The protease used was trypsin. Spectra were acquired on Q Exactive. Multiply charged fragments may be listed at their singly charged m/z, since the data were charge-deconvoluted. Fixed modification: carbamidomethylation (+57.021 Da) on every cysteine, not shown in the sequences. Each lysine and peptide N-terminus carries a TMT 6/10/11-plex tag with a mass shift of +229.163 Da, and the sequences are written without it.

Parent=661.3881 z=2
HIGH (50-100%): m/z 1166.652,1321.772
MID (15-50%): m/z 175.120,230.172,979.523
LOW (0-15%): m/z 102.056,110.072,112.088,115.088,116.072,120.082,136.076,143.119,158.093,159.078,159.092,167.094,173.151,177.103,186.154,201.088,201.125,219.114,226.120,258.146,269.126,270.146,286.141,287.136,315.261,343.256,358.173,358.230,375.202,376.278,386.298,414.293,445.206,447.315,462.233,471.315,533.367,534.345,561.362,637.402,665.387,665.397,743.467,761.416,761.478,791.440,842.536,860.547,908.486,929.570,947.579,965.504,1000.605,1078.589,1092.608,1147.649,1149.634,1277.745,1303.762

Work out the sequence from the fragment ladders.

Converting the precursor at m/z 661.3881 (2+) to neutral mass gives 1320.762 Da.

y ions: C-terminus first, starting mass water plus a proton (19.018):
y1 175.120: +156.102 = R
y3 375.202: +200.082 = a gap that fits A + E (order open)
y4 462.233: +87.031 = S
y? 761.416: +299.183 = a gap that fits L/I + W (order open)
y? 908.486: +147.070 = F
y? 979.523: +71.037 = A
Spacing between the final y ion and MH+: 342.25 = L/I with the terminal +229.16

b series, N-terminal residue first, counted from a proton (1.007):
b1 343.256: +342.249 = L/I with the terminal +229.16
b2 414.293: +71.037 = A
b3 561.362: +147.069 = F
b5 761.478: +200.116 = a gap that fits L/I + S, or T + V (order open)
b6 860.547: +99.069 = V
b7 947.579: +87.032 = S
b9 1147.649: +200.070 = a gap that fits A + E (order open)
MH+ minus water minus the last b ion: 156.11 = R

These steps get as far as LAF[200.116 Da]VS[200.070 Da]R, leaving the gaps open. L = Leu or Ile.

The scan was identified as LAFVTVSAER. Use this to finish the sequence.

Gap 200.116 -> VT (200.116)
Gap 200.070 -> AE (200.080)
Whole peptide: calculated 1320.760 Da, measured 1320.762.

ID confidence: high
Identified fragments: parent = 1321.772, tag ion = 230.172, y1 = 175.120, y9 = 979.523, b1 = 343.256, b5 = 761.478, b3 = 561.362, b2 = 414.293, a1 = 315.261, y8 = 908.486, b5-H2O = 743.467, Imm-F = 120.082, y1-NH3 = 158.093, VSA internal = 258.146, y7 = 761.416, Imm-R-NH3 = 112.088, b6-H2O = 842.536, y2-NH3 = 287.136, b6 = 860.547, b9 = 1147.649, b7 = 947.579, b7-H2O = 929.570, y4-NH3 = 445.206, y3-NH3 = 358.173, a2 = 386.298, Imm-E = 102.056, y4 = 462.233, a3 = 533.367, y3 = 375.202, b8-H2O = 1000.605